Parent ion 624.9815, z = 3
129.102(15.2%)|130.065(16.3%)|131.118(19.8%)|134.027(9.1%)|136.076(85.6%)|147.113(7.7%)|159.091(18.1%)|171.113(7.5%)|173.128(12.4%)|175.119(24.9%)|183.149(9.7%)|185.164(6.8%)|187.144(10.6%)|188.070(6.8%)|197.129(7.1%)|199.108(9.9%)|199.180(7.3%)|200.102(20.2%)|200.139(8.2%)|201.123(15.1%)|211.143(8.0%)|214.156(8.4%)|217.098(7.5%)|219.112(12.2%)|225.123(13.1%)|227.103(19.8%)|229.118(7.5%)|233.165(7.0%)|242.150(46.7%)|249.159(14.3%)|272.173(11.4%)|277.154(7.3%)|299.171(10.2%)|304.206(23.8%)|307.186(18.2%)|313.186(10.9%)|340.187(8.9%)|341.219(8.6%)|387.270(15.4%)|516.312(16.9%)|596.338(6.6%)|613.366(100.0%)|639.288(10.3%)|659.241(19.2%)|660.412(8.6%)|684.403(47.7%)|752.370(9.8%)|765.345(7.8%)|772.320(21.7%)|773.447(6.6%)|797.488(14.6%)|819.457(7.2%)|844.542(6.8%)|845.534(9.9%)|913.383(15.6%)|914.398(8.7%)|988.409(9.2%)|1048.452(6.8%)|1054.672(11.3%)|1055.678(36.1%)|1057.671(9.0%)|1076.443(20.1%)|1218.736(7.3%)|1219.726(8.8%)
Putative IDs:
1. LSHDWLC[+58.0055]YLAPEIVR - high, 99%
Calculated monoisotopic mass: 1871.9240 Da | Error: -0.7 ppm | Intensity explained: 50% | Backbone bonds with an ion: 10 of 14 | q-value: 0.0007 | Precursor neutral mass: 1871.923 Da | Residues the ladder does not order: L1-S2, H3-W5, I13-V14
Ion assignments: 175.119 (y1 +R), 387.270 (y3 +IV), 516.312 (y4 +E), 613.366 (y5 +P), 307.186 (y5 2+), 684.403 (y6 +A), 797.488 (y7 +L), 201.123 (b2 +LS), 639.288 (b5 +HDW), 752.370 (b6 +L), 913.383 (b7 +C[+58.0055]), 1076.443 (b8 +Y), 596.338 (y5-NH3), 173.128 (a2), 1048.452 (a8), 199.108 (internal PE-CO), 227.103 (internal PE), 249.159 (internal YL-CO), 277.154 (internal YL), 340.187 (internal PEI), 136.076 (immonium Y), 159.091 (immonium W)

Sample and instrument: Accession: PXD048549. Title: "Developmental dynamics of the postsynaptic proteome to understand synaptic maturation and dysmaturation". Species listed for the study: Callithrix jacchus and Mus musculus. The digest was prepared with trypsin. Mass spectrometer Q Exactive HF-X, fragmentation HCD.